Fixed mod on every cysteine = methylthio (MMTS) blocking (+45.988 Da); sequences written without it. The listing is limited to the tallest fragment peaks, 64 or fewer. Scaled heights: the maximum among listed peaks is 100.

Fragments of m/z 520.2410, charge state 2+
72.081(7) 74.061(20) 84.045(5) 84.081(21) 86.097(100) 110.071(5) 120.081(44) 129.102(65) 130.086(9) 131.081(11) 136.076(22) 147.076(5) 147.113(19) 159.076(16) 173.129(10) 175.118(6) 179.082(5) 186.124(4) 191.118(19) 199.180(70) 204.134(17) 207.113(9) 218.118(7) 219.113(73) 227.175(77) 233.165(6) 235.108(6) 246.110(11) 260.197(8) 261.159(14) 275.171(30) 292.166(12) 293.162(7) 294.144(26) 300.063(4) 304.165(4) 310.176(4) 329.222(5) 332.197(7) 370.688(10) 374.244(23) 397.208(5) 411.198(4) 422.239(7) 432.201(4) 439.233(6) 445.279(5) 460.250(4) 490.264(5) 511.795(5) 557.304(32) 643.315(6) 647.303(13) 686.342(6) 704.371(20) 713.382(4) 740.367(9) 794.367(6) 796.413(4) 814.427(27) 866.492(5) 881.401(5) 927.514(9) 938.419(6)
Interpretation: TGSFSYSYK
Match confidence: 0.95
Mods: none | Chemical formula: C48H66N10O16 | Theoretical neutral mass: 1038.4658 Da | Error: +1.6 ppm | Matched intensity: 29% | Bonds covered: 7 of 8 | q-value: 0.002 | Precursor neutral mass: 1038.467 Da | Order not fixed by the main ion series: S5-Y6
Ion assignments:
72.081(7)(unassigned) 74.061(20)(a(1)) 84.045(5)(unassigned) 84.081(21)(K-NH3 immonium) 86.097(100)(unassigned) 110.071(5)(unassigned) 120.081(44)(F immonium) 129.102(65)(y(1)-H2O) 130.086(9)(y(1)-NH3) 131.081(11)(a(2)) 136.076(22)(Y immonium) 147.076(5)(unassigned) 147.113(19)(y(1)) 159.076(16)(b(2)) 173.129(10)(unassigned) 175.118(6)(unassigned) 179.082(5)(unassigned) 186.124(4)(unassigned) 191.118(19)(unassigned) 199.180(70)(unassigned) 204.134(17)(unassigned) 207.113(9)(unassigned) 218.118(7)(unassigned) 219.113(73)(unassigned) 227.175(77)(unassigned) 233.165(6)(unassigned) 235.108(6)(unassigned) 246.110(11)(b(3)) 260.197(8)(unassigned) 261.159(14)(unassigned) 275.171(30)(unassigned) 292.166(12)(y(2)-H2O) 293.162(7)(unassigned) 294.144(26)(unassigned) 300.063(4)(unassigned) 304.165(4)(unassigned) 310.176(4)(y(2)) 329.222(5)(unassigned) 332.197(7)(unassigned) 370.688(10)(unassigned) 374.244(23)(unassigned) 397.208(5)(y(3)) 411.198(4)(unassigned) 422.239(7)(unassigned) 432.201(4)(y(7)-H2O++) 439.233(6)(unassigned) 445.279(5)(unassigned) 460.250(4)(unassigned) 490.264(5)(unassigned) 511.795(5)(unassigned) 557.304(32)(unassigned) 643.315(6)(unassigned) 647.303(13)(y(5)) 686.342(6)(unassigned) 704.371(20)(unassigned) 713.382(4)(unassigned) 740.367(9)(unassigned) 794.367(6)(y(6)) 796.413(4)(unassigned) 814.427(27)(unassigned) 866.492(5)(unassigned) 881.401(5)(y(7)) 927.514(9)(unassigned) 938.419(6)(y(8))

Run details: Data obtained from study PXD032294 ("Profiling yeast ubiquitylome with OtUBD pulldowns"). Derived from Saccharomyces cerevisiae. The sample: material: whole cell lysate, affinity pulldown eluate; medium: YPD; time: mid-exponential phase. The digestion used trypsin. The measurements were made on Q Exactive.